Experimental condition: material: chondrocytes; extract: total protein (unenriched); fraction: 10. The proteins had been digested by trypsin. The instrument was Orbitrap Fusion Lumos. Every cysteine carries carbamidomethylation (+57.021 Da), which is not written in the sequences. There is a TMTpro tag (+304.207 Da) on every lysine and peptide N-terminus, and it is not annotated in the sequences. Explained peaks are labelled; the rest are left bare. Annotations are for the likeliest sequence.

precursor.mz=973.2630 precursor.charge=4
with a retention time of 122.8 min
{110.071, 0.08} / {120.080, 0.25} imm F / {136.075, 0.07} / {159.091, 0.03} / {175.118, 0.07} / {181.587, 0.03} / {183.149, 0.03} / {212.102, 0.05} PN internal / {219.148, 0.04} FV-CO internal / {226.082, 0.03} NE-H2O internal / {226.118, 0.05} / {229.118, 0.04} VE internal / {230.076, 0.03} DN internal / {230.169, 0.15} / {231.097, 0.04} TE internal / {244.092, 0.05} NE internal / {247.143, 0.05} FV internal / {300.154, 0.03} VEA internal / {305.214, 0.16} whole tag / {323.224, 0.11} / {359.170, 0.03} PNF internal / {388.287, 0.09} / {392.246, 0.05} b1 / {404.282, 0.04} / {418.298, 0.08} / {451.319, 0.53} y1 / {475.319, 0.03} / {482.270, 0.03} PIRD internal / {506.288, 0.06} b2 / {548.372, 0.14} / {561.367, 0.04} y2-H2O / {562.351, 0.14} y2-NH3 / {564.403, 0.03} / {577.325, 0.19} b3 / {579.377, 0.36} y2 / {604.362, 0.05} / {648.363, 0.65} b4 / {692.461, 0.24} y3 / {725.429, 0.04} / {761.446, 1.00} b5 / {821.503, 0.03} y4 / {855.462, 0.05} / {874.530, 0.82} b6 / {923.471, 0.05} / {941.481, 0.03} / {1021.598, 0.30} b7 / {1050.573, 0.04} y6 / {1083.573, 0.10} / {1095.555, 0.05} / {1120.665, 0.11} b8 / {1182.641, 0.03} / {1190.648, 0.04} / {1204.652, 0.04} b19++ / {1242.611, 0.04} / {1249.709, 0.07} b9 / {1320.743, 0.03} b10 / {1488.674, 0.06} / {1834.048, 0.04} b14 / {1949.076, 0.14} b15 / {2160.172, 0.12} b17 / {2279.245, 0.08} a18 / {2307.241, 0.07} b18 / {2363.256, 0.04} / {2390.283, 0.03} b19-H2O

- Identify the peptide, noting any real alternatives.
  SNAALLFVEAFPIRDPNFTATEMDNEIQK 0.99

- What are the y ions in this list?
  y1, y2, y3, y4 and y6.